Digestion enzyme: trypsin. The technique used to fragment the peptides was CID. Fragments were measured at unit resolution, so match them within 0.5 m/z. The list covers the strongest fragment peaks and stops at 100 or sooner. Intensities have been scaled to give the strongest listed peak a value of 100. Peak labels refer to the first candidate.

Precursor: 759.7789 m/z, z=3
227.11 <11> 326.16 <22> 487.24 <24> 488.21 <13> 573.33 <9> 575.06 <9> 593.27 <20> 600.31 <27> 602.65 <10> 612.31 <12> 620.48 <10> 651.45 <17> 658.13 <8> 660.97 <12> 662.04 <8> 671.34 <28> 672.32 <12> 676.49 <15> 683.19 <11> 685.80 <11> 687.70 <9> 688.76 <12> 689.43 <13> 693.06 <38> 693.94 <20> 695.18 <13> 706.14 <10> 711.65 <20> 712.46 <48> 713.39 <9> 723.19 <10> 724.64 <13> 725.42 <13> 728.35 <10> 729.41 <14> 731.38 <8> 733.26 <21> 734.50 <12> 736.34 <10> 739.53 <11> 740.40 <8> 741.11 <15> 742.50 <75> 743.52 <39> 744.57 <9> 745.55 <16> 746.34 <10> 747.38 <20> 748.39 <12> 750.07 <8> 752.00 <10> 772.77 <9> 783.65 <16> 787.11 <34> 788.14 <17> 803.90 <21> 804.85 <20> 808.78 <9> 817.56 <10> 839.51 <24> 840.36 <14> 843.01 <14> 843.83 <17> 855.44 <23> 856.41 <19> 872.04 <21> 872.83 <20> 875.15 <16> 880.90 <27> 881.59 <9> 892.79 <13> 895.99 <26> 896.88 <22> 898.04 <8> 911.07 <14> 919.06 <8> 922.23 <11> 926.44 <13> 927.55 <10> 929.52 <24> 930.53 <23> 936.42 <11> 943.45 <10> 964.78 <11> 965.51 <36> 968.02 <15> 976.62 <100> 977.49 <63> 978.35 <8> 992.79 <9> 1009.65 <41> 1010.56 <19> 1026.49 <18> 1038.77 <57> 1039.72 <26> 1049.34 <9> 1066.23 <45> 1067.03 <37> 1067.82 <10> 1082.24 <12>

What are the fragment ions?
487.24: y4, 600.31: y5 +L, 671.34: y6 +A, 742.50: y7 +A, 855.44: y8 +L, 926.44: y9 +A, 620.48: y12++ +QGQ, 843.01: y16++, 976.62: y19++ +PAV, 227.11: b2 +IL, 326.16: b3 +V, 593.27: b6 +PAV, 612.31: b12++, 676.49: b13++ +Q, 803.90: b16++ +ALA, 839.51: b17++ +A, 895.99: b18++ +L, 1009.65: b20++ +QV, 1066.23: b21++ +L, 672.32: y6 13C, 743.52: y7 13C

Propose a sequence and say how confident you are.
ILVPAVTDQTQGQALAALQVLK
Reliability: 99%

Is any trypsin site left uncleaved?
No missed cleavages.

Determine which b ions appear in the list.
b2, b3, b6, b12, b13, b16, b17, b18, b20 and b21.

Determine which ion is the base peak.
mz=976.62; ion=y19++; description=the last 19 residues (PAVTDQTQGQALAALQVLK), charge 2+

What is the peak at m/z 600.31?
For m/z 600.31, the assignment is y5: the last 5 residues (LQVLK), charge 1+.